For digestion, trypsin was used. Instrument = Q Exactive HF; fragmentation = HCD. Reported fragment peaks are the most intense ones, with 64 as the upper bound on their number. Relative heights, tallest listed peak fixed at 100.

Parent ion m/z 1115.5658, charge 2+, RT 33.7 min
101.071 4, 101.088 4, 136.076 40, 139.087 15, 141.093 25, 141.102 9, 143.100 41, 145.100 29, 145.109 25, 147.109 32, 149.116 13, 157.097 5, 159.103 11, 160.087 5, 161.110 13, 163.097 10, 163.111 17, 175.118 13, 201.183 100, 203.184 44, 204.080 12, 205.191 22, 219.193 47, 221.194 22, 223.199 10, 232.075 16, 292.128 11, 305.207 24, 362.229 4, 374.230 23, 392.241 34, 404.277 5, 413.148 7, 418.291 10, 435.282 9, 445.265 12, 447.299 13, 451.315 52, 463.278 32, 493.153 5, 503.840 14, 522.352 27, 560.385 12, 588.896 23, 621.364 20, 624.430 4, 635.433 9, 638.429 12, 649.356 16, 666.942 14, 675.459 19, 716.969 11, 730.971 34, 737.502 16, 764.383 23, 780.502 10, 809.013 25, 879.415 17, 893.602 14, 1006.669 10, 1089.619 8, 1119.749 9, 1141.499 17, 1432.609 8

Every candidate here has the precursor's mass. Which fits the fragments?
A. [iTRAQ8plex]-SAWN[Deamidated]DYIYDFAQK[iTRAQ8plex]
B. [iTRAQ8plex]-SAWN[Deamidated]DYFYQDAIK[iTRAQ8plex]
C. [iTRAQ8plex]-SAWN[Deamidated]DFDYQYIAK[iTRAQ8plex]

Candidate C.

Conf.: 0.99
Peak identities: 451.315 y1 | 136.076 Imm-Y | 392.241 b1 | 463.278 b2 | 522.352 y2 | 305.207 tag ion | 764.383 b4 | 621.364 a3 | 879.415 b5 | 1141.499 b7 | 649.356 b3 | 445.265 b2-H2O | 635.433 y3 | 435.282 a2 | 1089.619 y6 | 1432.609 b9 | 493.153 N[Deamidated]DFD internal | 101.071 Imm-Q